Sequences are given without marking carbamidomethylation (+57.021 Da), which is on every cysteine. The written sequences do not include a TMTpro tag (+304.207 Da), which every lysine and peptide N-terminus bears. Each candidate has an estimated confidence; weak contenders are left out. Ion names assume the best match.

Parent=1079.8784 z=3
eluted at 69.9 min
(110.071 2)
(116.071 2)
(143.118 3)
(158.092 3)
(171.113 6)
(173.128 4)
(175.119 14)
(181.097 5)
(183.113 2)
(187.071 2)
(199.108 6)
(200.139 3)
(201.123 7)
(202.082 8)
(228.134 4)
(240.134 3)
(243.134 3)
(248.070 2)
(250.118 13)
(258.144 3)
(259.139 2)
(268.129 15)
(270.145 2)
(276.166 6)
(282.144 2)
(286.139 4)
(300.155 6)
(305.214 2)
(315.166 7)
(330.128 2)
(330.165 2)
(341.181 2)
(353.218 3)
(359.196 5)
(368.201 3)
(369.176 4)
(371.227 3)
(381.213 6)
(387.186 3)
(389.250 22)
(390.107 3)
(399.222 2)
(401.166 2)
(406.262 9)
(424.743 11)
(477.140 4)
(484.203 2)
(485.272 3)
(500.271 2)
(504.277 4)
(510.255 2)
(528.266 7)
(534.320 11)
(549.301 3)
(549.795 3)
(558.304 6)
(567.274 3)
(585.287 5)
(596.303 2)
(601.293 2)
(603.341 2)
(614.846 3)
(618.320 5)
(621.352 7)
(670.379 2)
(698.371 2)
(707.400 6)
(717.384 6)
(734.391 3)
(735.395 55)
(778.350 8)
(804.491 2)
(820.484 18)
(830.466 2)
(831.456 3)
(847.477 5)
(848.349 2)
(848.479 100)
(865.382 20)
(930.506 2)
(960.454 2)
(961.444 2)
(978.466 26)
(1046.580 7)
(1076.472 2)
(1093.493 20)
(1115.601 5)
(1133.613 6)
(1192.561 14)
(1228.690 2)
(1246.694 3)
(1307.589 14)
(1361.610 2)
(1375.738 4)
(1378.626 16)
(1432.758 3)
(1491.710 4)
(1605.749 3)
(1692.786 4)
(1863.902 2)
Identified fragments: y1 = 175.119, y2 = 276.166, y3 = 389.250, y4 = 504.277, y5 = 618.320, y6 = 778.350, y7 = 865.382, y8 = 978.466, y9 = 1093.493, y10 = 1192.561, y11 = 1307.589, y12 = 1378.626, y13 = 1491.710, y14 = 1605.749, y15 = 1692.786, b1 = 406.262, b2 = 534.320, b3 = 621.352, b4 = 735.395, b5 = 848.479, b7 = 1046.580, b8 = 1133.613, b9 = 1246.694, b10 = 1375.738, b11 = 1432.758, y1-NH3 = 158.092, y2-NH3 = 259.139, y5-NH3 = 601.293, y7-NH3 = 848.349, y8-H2O = 960.454, y8-NH3 = 961.444, y9-NH3 = 1076.472, y12-NH3 = 1361.610, b3-H2O = 603.341, b4-H2O = 717.384, b5-H2O = 830.466, b5-NH3 = 831.456, b8-H2O = 1115.601, b9-H2O = 1228.690, a4 = 707.400, a5 = 820.484, int(GL-CO) = 143.118, int(GL) = 171.113, int(SL-CO) = 173.128, int(PT-H2O) = 181.097, int(SL-H2O) = 183.113, int(EG) = 187.071, int(PT) = 199.108, int(NL-CO) = 200.139, int(SL) = 201.123, int(SN) = 202.082, int(NL) = 228.134, int(GLS-H2O) = 240.134, int(LE) = 243.134, int(SC) = 248.070, int(GLS) = 258.144, int(PTS-H2O) = 268.129, int(LEG-H2O) = 282.144, int(PTS) = 286.139, int(LEG) = 300.155, int(SNL) = 315.166, int(DVD) = 330.128, int(SLE) = 330.165, int(SLEG) = 387.186, int(CND) = 390.107, int(LPTS) = 399.222, int(ADVD) = 401.166, int(SCND) = 477.140, int(PTSLE) = 528.266, int(PTSLEG) = 585.287, cleaved tag = 305.214
Leading candidate: TQSNLPTSLEGLSNLADVDLSCNDLTR - 99%
Modified residues: only the fixed ones
Formula: C128[13C]7H226N36[15N]2O51S
Monoisotopic mass: 3236.6155 Da
Backbone bonds with an ion: 25 of 26
Species: Homo sapiens
Precursor neutral mass: 3236.613 Da

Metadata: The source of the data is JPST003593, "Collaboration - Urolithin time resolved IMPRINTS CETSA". Material from Homo sapiens was analysed. Time-resolved IMPRINTS-CETSA was used to profile changes in protein thermal stability and abundance in HEK293 cells treated with urolithin. Cells from three biological replicates treated with DMSO or urolithin for 30 min, 2 h, 6 h and 12 h were heated and multiplexed with TMT16 labels, and each multiplex was fractionated before LC-MS. Recorded for this sample: strain: HEK293; material: cells; fraction: 8. Proteins were subjected to digestion with trypsin. Data were collected with HCD fragmentation on Q Exactive.